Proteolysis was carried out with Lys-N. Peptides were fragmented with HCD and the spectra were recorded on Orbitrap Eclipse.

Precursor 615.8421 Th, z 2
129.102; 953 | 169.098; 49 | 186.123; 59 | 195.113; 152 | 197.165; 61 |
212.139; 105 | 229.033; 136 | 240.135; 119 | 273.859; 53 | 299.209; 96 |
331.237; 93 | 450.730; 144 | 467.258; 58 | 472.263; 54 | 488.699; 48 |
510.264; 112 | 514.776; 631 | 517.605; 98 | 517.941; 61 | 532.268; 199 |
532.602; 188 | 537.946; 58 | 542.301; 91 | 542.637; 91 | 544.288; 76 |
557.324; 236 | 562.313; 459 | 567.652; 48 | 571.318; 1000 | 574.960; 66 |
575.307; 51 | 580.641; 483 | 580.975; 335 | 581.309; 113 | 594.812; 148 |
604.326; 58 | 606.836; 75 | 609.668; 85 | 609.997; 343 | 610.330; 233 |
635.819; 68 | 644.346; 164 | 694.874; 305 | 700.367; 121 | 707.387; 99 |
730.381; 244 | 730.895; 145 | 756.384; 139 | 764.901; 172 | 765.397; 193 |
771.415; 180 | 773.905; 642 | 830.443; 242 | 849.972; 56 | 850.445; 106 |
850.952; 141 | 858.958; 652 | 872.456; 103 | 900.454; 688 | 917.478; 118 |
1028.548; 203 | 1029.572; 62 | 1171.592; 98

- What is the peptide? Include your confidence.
  KRAQSEAEKLA [confident, 99%]

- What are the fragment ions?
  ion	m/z
y3	331.24
b6	700.37
b7	771.42
b8	900.45
b8++	450.73
b9	1028.55
b9++	514.78
b10++	571.32
b10-H2O++	562.31
a8	872.46
precursor-H2O++	606.84

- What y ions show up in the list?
  y3.